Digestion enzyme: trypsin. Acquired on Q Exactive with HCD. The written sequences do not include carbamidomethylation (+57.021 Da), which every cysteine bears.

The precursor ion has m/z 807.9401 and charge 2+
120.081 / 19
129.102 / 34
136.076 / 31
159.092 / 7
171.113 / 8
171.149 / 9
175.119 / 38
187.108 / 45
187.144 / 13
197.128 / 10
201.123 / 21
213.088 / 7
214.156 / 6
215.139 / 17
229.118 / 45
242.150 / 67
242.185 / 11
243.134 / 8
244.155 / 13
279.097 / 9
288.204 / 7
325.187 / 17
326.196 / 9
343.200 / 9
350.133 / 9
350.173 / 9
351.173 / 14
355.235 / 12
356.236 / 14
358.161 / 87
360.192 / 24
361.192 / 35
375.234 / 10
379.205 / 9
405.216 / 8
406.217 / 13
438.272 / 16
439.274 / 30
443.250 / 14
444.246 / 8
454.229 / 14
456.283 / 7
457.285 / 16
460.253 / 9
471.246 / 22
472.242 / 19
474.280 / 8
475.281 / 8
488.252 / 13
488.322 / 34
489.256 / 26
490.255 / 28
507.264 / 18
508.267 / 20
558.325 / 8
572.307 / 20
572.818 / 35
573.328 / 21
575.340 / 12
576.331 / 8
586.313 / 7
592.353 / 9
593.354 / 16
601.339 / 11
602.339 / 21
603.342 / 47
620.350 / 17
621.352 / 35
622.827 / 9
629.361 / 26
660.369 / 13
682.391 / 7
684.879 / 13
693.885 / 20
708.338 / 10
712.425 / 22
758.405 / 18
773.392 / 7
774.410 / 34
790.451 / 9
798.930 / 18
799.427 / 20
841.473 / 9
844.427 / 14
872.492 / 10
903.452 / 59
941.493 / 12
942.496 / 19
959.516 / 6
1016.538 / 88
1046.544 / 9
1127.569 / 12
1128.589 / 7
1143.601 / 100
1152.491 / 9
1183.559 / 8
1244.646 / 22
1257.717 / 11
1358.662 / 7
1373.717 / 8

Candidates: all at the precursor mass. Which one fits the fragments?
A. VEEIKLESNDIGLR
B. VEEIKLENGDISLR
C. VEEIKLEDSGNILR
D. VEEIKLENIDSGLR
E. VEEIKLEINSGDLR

Candidate B. b and y ions matched to peaks: 16 for A, 20 for B, 15 for C, 16 for D and 16 for E.

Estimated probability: 0.99
Assigned peaks: 175.119 = y1; 201.123 = a2; 229.118 = b2; 288.204 = y2; 358.161 = b3; 375.234 = y3; 443.250 = a4; 471.246 = b4; 488.322 = y4; 572.818 = y10^2; 586.313 = y5-17; 603.342 = y5; 620.350 = y11-18^2; 629.361 = y11^2; 660.369 = y6; 684.879 = y12-18^2; 693.885 = y12^2; 712.425 = b6; 758.405 = y13^2; 774.410 = y7; 798.930 = prec-18^2; 799.427 = prec-17^2; 841.473 = b7; 903.452 = y8; 1016.538 = y9; 1127.569 = b10; 1257.717 = y11